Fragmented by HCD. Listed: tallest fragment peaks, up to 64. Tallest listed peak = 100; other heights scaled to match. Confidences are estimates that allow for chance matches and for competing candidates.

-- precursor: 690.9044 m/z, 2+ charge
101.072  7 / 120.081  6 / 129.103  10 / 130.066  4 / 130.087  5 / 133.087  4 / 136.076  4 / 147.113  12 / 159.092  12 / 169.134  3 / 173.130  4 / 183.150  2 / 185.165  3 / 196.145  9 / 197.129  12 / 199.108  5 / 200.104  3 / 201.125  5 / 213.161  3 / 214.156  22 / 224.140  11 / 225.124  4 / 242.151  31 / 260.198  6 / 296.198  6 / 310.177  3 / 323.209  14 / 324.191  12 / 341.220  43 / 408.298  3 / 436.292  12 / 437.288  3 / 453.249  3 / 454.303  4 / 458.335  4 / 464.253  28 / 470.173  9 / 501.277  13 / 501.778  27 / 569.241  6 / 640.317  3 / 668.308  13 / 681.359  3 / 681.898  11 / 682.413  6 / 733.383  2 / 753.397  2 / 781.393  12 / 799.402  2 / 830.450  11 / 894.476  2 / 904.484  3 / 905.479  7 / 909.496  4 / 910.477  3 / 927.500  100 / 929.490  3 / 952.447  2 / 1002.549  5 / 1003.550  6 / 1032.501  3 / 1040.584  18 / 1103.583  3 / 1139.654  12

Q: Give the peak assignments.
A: 147.113 -> y1, 260.198 -> y2, 458.335 -> y4, 830.450 -> y7, 927.500 -> y8, 464.253 -> y8²⁺, 1040.584 -> y9, 1139.654 -> y10, 242.151 -> b2, 341.220 -> b3, 454.303 -> b4, 129.103 -> y1-H2O, 130.087 -> y1-NH3, 909.496 -> y8-H2O, 910.477 -> y8-NH3, 224.140 -> b2-H2O, 225.124 -> b2-NH3, 323.209 -> b3-H2O, 324.191 -> b3-NH3, 436.292 -> b4-H2O, 101.072 -> a1, 214.156 -> a2, 681.898 -> parent-H2O²⁺, 185.165 -> internal LV-CO, 213.161 -> internal LV, 470.173 -> internal PPC(cam)D, 569.241 -> internal PPC(cam)DV, 668.308 -> internal PPC(cam)DVV

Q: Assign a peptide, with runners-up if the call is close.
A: QLVLPPC(cam)DVVIK
Est. probability: 99%
Runners-up: none close